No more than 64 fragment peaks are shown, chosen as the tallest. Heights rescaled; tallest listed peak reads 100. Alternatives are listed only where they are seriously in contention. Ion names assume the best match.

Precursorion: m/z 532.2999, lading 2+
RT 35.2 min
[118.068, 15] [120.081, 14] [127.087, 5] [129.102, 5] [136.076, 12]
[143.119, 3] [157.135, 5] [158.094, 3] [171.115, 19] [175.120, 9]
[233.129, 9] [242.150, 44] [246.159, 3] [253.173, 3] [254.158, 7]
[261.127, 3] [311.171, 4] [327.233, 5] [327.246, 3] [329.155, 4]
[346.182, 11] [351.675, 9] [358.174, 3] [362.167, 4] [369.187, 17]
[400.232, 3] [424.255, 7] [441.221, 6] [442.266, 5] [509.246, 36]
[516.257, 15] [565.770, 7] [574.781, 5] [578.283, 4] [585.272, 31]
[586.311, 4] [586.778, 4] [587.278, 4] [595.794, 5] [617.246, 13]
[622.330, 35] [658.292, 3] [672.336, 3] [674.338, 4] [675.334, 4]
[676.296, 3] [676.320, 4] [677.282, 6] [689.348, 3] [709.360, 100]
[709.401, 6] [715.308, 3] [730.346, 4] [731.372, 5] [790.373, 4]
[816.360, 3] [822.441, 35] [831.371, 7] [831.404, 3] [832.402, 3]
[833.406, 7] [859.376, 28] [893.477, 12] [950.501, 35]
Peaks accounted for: 709.360 [y6]; 242.150 [b3]; 509.246 [y4]; 622.330 [y5]; 822.441 [y7]; 950.501 [y9]; 171.115 [b2]; 893.477 [y8]; 136.076 [Imm-Y]; 346.182 [y3]; 175.120 [y1]; 424.255 [b5-H2O]; 442.266 [b5]; 329.155 [y3-NH3]; 158.094 [y1-NH3]; 143.119 [a2]
Peptide call: LGALSLYGNR
Match probability: 0.99
Competing matches: none close
PTMs: none
Calculated monoisotopic mass: 1062.5822 Da
Precursor mass error: +2.9 ppm
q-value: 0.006
Neutral mass: 1062.585 Da
Residues the ladder does not order: G8-N9

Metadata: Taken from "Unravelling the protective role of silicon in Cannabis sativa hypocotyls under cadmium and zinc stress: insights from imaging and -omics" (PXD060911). The material is from Cannabis sativa. Sample conditions: material: hypocotyl; treatment: cadmium + silicon. Protease: trypsin. Fragmentation was carried out by CID, with TripleTOF 6600 as the instrument.